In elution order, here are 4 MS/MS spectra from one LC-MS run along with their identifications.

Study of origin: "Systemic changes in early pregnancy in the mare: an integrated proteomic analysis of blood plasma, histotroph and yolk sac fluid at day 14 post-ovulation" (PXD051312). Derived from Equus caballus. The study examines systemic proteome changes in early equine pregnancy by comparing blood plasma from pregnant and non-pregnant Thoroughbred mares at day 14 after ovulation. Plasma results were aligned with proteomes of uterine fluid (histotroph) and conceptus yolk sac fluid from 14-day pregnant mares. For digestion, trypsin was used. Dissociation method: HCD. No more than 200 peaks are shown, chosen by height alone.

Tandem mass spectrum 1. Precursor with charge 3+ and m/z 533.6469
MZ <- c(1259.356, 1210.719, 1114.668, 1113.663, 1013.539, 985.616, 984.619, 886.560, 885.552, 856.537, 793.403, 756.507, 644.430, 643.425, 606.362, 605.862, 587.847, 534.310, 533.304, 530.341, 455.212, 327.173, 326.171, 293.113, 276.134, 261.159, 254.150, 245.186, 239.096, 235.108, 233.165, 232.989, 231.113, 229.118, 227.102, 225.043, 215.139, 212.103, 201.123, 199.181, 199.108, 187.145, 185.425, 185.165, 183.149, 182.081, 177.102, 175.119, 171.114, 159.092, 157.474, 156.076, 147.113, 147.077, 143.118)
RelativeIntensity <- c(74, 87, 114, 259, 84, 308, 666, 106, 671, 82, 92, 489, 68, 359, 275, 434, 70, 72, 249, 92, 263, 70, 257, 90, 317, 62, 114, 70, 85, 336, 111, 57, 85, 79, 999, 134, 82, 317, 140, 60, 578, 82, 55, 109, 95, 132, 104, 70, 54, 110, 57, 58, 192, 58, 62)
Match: AGFLPEVELLNLRK
Confidence: firm
PTMs: none | Error: -0.2 ppm | Bonds covered: 9 of 13 | Protein: Transketolase (TKT, A0A9L0SW60) | Measured neutral mass: 1597.919 Da
Peaks accounted for:
y1 147.113
b3 276.134
int PEV 326.171
int PEV isotope 327.173
int PEVE 455.212
y4 530.341
y10++ 605.862
y10++ isotope 606.362
y5 643.425
y5 isotope 644.430
y6 756.507
y7 885.552
y7 isotope 886.560
y8 984.619
y8 isotope 985.616
y9 1113.663
y9 isotope 1114.668
y10 1210.719

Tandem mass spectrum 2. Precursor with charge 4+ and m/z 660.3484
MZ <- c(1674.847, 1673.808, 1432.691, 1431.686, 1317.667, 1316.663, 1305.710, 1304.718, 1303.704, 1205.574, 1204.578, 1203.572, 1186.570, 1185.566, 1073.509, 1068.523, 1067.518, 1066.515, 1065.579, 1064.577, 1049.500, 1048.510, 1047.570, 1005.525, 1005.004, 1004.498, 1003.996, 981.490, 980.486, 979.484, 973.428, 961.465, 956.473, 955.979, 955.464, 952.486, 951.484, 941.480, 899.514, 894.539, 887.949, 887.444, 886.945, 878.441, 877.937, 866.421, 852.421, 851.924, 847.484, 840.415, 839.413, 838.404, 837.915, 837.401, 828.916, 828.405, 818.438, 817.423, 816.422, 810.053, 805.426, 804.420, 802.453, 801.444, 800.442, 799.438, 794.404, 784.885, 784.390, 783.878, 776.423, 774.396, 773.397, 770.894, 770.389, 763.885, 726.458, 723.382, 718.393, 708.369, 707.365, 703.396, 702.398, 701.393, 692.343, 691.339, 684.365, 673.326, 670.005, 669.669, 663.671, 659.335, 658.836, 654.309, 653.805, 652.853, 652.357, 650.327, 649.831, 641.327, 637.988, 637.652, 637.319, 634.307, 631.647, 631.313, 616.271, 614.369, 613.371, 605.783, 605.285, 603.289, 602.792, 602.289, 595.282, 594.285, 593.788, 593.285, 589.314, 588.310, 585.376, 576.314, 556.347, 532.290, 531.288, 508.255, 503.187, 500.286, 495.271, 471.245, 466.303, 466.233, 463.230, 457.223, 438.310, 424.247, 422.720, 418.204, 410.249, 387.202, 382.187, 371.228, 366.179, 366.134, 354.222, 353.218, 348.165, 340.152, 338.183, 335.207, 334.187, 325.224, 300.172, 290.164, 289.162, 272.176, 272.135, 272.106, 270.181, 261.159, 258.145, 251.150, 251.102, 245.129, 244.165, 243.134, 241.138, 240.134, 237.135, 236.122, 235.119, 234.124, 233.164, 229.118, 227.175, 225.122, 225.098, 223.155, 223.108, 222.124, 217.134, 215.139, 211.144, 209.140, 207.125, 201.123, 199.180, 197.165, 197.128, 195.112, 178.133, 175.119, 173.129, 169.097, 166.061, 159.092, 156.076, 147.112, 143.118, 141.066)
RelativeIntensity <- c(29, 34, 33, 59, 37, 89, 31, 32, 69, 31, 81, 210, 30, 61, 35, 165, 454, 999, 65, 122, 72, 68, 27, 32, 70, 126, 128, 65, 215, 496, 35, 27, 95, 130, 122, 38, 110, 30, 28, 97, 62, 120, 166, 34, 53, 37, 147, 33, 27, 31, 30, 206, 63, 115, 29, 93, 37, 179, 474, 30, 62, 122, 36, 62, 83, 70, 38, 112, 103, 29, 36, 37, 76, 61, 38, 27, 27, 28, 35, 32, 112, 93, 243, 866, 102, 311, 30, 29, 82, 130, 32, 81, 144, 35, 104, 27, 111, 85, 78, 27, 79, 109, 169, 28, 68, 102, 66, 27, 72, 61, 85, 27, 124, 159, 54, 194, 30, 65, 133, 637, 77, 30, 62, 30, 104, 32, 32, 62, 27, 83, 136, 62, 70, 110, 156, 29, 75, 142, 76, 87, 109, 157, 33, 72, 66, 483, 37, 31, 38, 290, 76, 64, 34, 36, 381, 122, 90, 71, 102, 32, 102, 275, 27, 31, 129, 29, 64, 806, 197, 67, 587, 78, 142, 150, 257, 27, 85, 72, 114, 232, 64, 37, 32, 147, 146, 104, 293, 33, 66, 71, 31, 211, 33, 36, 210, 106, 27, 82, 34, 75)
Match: EKLIFPHVELDLHSYDLGIENR as its M+1 isotope
Confidence: firm
PTMs: none | Bonds covered: 18 of 21 | Protein: isocitrate dehydrogenase (NADP(+)) (IDH1, A0A9L0TM63) | Measured neutral mass: 2637.364 Da (M+1 peak)
Peaks accounted for:
y1 175.119
int LI-CO 199.180
int VE-CO 201.123
int PH-CO 207.125
int HV-CO 209.140
int EL-CO 215.139
int FP-CO 217.134
int SY-CO 223.108
int LH-CO 223.155
int HS 225.098
int EL-H2O 225.122
int LI 227.175
int VE 229.118
int IF-CO 233.164
int PH 235.119
int PH isotope 236.122
int HV 237.135
b2-H2O 240.134
b2-H2O isotope 241.138
int EL 243.134
int FP 245.129
int SY 251.102
int LH 251.150
b2 258.145
int IF 261.159
y2-NH3 272.135
y2 289.162
y2 isotope 290.164
int PHV 334.187
int LHS 338.183
int HVE-H2O 348.165
b3-H2O 353.218
b3-H2O isotope 354.222
int HVE 366.179
b3 371.228
int FPH 382.187
y3 418.204
b7-H2O++ 424.247
int PHVE 463.230
b4-H2O 466.303
int ELDL 471.245
int IFPH 495.271
int HSYD 503.187
y4 531.288
y4 isotope 532.290
int PHVEL 576.314
y5 588.310
y5 isotope 589.314
y10-H2O++ 593.285
y10-H2O++ isotope 593.788
y10++ 602.289
y10++ isotope 602.792
y10++ 2nd isotope 603.289
b5-H2O 613.371
b5-H2O isotope 614.369
y16+++ 637.319
y16+++ isotope 637.652
y16+++ 2nd isotope 637.988
y11-H2O++ 649.831
y11-H2O++ isotope 650.327
b11-H2O++ 652.357
b11-H2O++ isotope 652.853
y17+++ 669.669
y17+++ isotope 670.005
y6-NH3 684.365
int PHVELD 691.339
int PHVELD isotope 692.343
y6 701.393
y6 isotope 702.398
y6 2nd isotope 703.396
y13-H2O++ 763.885
y7 816.422
y7 isotope 817.423
y14-H2O++ 828.405
y14++ 837.401
b7-H2O 847.484
y15-H2O++ 877.937
y15-H2O++ isotope 878.441
y15++ 886.945
y15++ isotope 887.444
y15++ 2nd isotope 887.949
y16++ 955.464
y8-H2O 961.465
y8 979.484
y8 isotope 980.486
y8 2nd isotope 981.490
y17++ 1003.996
y17++ isotope 1004.498
y17++ 2nd isotope 1005.004
y9-H2O 1048.510
y9 1066.515
y9 isotope 1067.518
y9 2nd isotope 1068.523
y10-H2O 1185.566
y10-H2O isotope 1186.570
y10 1203.572
y10 isotope 1204.578
y10 2nd isotope 1205.574
b11-H2O 1303.704
b11-H2O isotope 1304.718
b11-H2O 2nd isotope 1305.710
y11 1316.663
y11 isotope 1317.667
y12 1431.686
y12 isotope 1432.691
y14 1673.808

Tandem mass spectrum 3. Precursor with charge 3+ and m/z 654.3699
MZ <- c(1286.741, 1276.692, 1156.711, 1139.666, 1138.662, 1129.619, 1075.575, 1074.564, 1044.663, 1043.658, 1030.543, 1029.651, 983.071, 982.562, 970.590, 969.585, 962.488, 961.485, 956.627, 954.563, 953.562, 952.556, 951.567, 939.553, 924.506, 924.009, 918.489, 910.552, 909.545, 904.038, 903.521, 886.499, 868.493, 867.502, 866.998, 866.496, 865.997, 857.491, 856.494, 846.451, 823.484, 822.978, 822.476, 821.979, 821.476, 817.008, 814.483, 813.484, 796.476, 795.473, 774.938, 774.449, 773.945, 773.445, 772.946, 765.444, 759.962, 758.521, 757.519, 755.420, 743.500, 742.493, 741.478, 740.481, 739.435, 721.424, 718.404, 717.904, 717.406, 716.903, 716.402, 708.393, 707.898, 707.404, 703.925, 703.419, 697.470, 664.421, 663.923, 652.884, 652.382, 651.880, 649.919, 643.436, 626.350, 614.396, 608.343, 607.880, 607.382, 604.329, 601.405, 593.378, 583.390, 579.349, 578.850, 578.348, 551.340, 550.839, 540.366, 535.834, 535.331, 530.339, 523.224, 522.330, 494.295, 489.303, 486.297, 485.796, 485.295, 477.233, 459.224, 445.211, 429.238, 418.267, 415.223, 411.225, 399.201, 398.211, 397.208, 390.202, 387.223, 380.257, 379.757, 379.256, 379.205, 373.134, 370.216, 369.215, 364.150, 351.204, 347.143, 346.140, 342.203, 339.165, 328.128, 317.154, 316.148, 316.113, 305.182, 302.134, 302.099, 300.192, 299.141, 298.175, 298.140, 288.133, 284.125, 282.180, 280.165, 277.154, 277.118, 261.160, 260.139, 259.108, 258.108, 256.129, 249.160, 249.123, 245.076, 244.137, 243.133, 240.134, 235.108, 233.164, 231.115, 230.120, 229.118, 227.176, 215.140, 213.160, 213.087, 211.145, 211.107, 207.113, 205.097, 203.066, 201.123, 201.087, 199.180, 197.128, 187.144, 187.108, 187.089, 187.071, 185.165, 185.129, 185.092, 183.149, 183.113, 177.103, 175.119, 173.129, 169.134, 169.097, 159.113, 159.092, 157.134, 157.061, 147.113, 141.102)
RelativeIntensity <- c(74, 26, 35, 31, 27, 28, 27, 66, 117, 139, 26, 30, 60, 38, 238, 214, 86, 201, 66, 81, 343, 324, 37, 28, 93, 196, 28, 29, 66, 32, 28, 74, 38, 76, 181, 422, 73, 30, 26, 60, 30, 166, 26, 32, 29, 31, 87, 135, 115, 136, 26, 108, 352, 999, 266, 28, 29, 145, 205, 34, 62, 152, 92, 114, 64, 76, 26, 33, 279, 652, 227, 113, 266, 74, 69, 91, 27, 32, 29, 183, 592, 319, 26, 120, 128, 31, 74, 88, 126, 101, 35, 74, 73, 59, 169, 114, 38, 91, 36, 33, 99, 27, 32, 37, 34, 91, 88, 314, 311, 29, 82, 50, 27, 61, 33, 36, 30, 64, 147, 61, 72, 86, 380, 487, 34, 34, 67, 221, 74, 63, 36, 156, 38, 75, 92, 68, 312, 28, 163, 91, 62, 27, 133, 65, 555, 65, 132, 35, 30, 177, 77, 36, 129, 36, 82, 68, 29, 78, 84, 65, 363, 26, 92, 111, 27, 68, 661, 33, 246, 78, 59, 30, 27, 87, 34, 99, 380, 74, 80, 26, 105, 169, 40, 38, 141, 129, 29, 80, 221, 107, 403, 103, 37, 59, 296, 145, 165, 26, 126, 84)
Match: LDSVIEFSVPDSLLIRR as its M+2 isotope
Confidence: firm
PTMs: none | Bonds covered: 9 of 16 | Protein: Adenylate kinase 2, mitochondrial (AK2, F6XJN4) | Measured neutral mass: 1960.088 Da (M+2 peak)
Peaks accounted for:
y1 175.119
a2 201.123
b2-H2O 211.107
b2 229.118
b2 isotope 230.120
int SVI-H2O 282.180
int DSV-H2O 284.125
b3-H2O 298.140
b3-H2O isotope 299.141
int SVI 300.192
int DSV 302.134
b3 316.148
b3 isotope 317.154
int VIE 342.203
int EFS-H2O 346.140
int EFS-H2O isotope 347.143
int EFS 364.150
y6++ 379.256
y6++ isotope 379.757
y6++ 2nd isotope 380.257
a4 387.223
int IEF 390.202
b4-H2O 397.208
b4-H2O isotope 398.211
b4 415.223
int SVIE 429.238
int IEFS 477.233
y8++ 485.295
y8++ isotope 485.796
y8++ 2nd isotope 486.297
y4-NH3 540.366
y10++ 578.348
y10++ isotope 578.850
y10++ 2nd isotope 579.349
y11++ 651.880
y11++ isotope 652.382
y11++ 2nd isotope 652.884
y12++ 716.402
y12++ isotope 716.903
y12++ 2nd isotope 717.406
y12++ 3rd isotope 717.904
y6-NH3 740.481
y6-NH3 isotope 741.478
y13++ 772.946
y13++ isotope 773.445
y13++ 2nd isotope 773.945
y13++ 3rd isotope 774.449
y15++ 865.997
y15++ isotope 866.496
y15++ 2nd isotope 866.998
y15++ 3rd isotope 867.502
y8-H2O 951.567
y8-NH3 952.556
y8-NH3 isotope 953.562
y8-NH3 2nd isotope 954.563
y8 969.585
y8 isotope 970.590
y10-NH3 1138.662
y10-NH3 isotope 1139.666

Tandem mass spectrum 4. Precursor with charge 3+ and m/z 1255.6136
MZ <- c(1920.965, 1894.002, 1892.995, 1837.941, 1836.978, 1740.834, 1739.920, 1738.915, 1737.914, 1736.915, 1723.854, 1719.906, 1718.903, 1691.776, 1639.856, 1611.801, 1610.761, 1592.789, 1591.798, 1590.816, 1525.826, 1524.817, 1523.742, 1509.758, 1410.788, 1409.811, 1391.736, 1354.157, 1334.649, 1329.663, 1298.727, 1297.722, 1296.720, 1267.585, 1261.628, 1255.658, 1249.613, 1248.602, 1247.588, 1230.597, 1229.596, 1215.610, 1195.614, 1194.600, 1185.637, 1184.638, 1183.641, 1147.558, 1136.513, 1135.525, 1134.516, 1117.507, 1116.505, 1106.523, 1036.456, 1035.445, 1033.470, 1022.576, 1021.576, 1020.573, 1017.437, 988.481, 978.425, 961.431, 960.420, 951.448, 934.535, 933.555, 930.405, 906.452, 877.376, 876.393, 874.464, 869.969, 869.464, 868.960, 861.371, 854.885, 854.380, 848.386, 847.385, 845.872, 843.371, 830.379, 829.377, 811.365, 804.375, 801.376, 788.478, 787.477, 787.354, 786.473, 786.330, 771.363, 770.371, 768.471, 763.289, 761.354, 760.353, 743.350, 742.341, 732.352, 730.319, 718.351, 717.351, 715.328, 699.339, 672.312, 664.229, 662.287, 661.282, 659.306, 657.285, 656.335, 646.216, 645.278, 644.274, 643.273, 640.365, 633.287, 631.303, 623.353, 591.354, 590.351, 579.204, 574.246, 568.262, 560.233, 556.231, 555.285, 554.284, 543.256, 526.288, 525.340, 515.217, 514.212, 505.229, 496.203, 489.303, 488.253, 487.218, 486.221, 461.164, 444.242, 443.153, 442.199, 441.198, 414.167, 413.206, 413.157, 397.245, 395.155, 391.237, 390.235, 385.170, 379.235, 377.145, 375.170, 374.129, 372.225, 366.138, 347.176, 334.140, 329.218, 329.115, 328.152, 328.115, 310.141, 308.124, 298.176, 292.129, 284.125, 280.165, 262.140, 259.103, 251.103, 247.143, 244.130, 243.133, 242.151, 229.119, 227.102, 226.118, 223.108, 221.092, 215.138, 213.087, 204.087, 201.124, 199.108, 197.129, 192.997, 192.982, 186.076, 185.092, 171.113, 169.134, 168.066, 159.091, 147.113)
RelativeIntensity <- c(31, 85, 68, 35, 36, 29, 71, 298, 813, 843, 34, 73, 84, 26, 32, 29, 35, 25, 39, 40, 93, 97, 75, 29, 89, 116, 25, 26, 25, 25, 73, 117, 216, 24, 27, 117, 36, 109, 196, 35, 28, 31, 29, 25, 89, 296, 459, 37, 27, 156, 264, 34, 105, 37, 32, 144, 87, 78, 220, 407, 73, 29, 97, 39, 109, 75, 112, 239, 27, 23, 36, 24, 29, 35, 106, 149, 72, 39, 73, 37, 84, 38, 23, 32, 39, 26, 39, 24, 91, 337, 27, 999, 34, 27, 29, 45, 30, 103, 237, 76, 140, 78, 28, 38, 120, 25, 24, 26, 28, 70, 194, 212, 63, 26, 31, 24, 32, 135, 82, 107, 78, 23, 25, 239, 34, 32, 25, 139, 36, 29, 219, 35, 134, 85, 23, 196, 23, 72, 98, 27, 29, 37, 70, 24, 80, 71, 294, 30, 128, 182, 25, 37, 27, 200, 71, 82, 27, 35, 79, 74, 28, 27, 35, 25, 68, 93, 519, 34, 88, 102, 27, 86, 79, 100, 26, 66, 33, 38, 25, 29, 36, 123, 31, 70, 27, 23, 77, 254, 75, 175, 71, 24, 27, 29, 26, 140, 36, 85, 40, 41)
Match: TPEGEFVSM(ox)GVVSDGNSYGVPDDLLYSFPVTVKDK
Confidence: good
PTMs: oxidation on M9 | Error: +10.0 ppm | Bonds covered: 21 of 34 | Protein: Malate dehydrogenase (MDH1, A0A9L0S5Z4) | Measured neutral mass: 3763.819 Da
Peaks accounted for:
y1 147.113
int VP-CO 169.134
a2 171.113
int PD-CO 185.092
int VP 197.129
b2 199.108
int VT 201.124
int PD 213.087
int YG 221.092
int SY-CO 223.108
int PE 227.102
int DL 229.119
y2-H2O 244.130
int FV 247.143
int SY 251.103
int GNS 259.103
y2 262.140
int PVT-H2O 280.165
int PEG 284.125
int PVT 298.176
int SYG 308.124
b3-H2O 310.141
int PDD 328.115
b3 328.152
int PDD isotope 329.115
int TVK 329.218
int GEF 334.140
y3-H2O 372.225
int SDGN 374.129
b4 385.170
y3 390.235
y3 isotope 391.237
int PVTV 397.245
int PDDL 441.198
int PDDL isotope 442.199
int TVKD 444.242
a5 486.221
y4 489.303
b5-H2O 496.203
b5 514.212
b5 isotope 515.217
int PVTVK 525.340
int PDDLL 554.284
int PDDLL isotope 555.285
int PEGEF 560.233
y5 590.351
y5 isotope 591.354
a6 633.287
int PVTVKD 640.365
b6-H2O 643.273
b6-H2O isotope 644.274
b6-H2O 2nd isotope 645.278
int PEGEFV 659.306
b6 661.282
b6 isotope 662.287
a7 732.352
b7-H2O 742.341
b7-H2O isotope 743.350
b7 760.353
b7 isotope 761.354
y7 786.473
y7 isotope 787.477
y7 2nd isotope 788.478
b8-H2O 829.377
b8-H2O isotope 830.379
b8 847.385
b8 isotope 848.386
y15++ 868.960
y15++ isotope 869.464
y15++ 2nd isotope 869.969
y9 1020.573
y9 isotope 1021.576
y9 2nd isotope 1022.576
y10 1183.641
y10 isotope 1184.638
y10 2nd isotope 1185.637
y11 1296.720
y11 isotope 1297.722
y11 2nd isotope 1298.727
y12 1409.811
y13 1524.817
y13 isotope 1525.826
y14 1639.856
y15-H2O 1718.903
y15-H2O isotope 1719.906
y15 1736.915
y15 isotope 1737.914
y15 2nd isotope 1738.915
y15 3rd isotope 1739.920
y17 1892.995
y17 isotope 1894.002